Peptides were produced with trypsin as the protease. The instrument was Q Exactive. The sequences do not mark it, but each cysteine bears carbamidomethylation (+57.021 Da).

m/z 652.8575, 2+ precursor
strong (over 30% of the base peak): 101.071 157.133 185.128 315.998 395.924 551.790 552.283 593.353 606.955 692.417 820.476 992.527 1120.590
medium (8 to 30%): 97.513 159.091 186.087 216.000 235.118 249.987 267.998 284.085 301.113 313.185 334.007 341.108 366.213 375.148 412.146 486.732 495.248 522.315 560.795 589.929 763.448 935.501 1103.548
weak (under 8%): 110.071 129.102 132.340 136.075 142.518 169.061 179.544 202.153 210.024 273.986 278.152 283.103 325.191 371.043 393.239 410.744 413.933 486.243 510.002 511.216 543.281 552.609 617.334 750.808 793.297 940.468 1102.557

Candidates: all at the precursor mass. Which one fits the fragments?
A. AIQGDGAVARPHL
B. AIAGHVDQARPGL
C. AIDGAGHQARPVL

Answer: A

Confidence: 99%
Fragment ions:
366.21,y3
522.32,y4
593.35,y5
692.42,y6
763.45,y7
820.48,y8
410.74,y8++
935.50,y9
992.53,y10
1120.59,y11
560.80,y11++
617.33,y12++
185.13,b2
313.19,b3
1102.56,y11-H2O
1103.55,y11-NH3
551.79,y11-H2O++
552.28,y11-NH3++
157.13,a2
186.09,int QG
235.12,int PH
301.11,int QGD
101.07,immonium Q
110.07,immonium H